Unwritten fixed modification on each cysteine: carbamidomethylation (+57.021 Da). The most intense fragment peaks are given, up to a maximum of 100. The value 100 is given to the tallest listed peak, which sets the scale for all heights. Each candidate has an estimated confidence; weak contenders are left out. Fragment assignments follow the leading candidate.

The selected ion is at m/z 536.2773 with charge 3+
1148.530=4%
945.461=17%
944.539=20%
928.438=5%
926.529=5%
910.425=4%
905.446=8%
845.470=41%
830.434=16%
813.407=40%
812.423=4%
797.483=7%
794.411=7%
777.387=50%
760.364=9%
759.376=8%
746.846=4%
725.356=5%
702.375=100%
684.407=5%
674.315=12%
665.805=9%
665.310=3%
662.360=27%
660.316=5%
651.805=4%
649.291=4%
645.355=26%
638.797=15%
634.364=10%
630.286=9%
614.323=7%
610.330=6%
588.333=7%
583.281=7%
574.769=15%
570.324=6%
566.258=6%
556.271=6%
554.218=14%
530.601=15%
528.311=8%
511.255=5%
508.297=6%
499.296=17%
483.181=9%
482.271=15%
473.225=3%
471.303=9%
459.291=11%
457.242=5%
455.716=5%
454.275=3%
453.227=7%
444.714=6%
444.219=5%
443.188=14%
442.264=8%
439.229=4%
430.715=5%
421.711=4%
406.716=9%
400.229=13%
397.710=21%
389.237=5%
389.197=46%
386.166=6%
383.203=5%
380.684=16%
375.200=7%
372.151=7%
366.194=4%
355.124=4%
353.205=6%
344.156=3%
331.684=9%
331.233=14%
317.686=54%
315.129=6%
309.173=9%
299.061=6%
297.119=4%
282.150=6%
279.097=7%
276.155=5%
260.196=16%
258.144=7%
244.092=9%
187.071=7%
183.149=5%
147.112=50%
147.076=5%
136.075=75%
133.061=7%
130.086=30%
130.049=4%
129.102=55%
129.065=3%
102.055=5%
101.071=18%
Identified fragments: 147.112 = y1; 260.196 = y2; 331.233 = y3; 459.291 = y4; 588.333 = y5; 645.355 = y6; 702.375 = y7; 830.434 = y8; 945.461 = y9; 400.229 = b3; 499.296 = b4; 662.360 = b5; 331.684 = b5 2+; 777.387 = b6; 389.197 = b6 2+; 905.446 = b7; 453.227 = b7 2+; 1148.530 = b10; 574.769 = b10 2+; 638.797 = b11 2+; 674.315 = b12 2+; 129.102 = y1-H2O; 130.086 = y1-NH3; 442.264 = y4-NH3; 570.324 = y5-H2O; 812.423 = y8-H2O; 813.407 = y8-NH3; 406.716 = y8-H2O 2+; 928.438 = y9-NH3; 383.203 = b3-NH3; 482.271 = b4-NH3; 759.376 = b6-H2O; 760.364 = b6-NH3; 380.684 = b6-NH3 2+; 444.219 = b7-H2O 2+; 444.714 = b7-NH3 2+; 473.225 = b8-NH3 2+; 566.258 = b10-NH3 2+; 630.286 = b11-NH3 2+; 665.310 = b12-H2O 2+; 665.805 = b12-NH3 2+; 471.303 = a4; 634.364 = a5; 530.601 = precursor-NH3 3+; 187.071 = internal-GE; 244.092 = internal-DQ; 279.097 = internal-YD; 297.119 = internal-GEQ-H2O; 315.129 = internal-GEQ; 372.151 = internal-QGGE; 386.166 = internal-GEQA; 101.071 = imm. Q; 102.055 = imm. E; 136.075 = imm. Y
Peptide: KRDVYDQGGEQAIK
Confidence in the match: confident, 99%
Other contenders: nothing close
Modifications: none
Error: -0.6 ppm
Share of listed intensity explained: 71%
Bonds covered: 11 of 13
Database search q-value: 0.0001
Precursor neutral mass: 1605.810 Da
Residues whose order the peaks leave open: K1-D3
Probable co-eluting peptide: KVSQQILEK (2+, m/z 536.82): 276.155 = y2; 389.237 = y3; 684.407 = b6; 797.483 = b7; 845.470 = y7; 926.529 = b8; 944.539 = y8

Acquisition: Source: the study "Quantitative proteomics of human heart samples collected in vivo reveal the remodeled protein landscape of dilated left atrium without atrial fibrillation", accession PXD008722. The origin of the sample is Homo sapiens. Tissue homogenized, TCA precipitated, reduced/alkylated, Lys-C/trypsin in-solution digest, C18 SepPak desalting, high-pH reversed-phase prefractionation into 12 fractions; nano-LC C18 1 h gradient, Q Exactive HF, positive ESI, data-dependent Top12 HCD. Recorded for this sample: material: right atrium biopsy; clinical group: mitral valve regurgitation; fraction: 12. Proteolysis: trypsin. Fragmentation = HCD.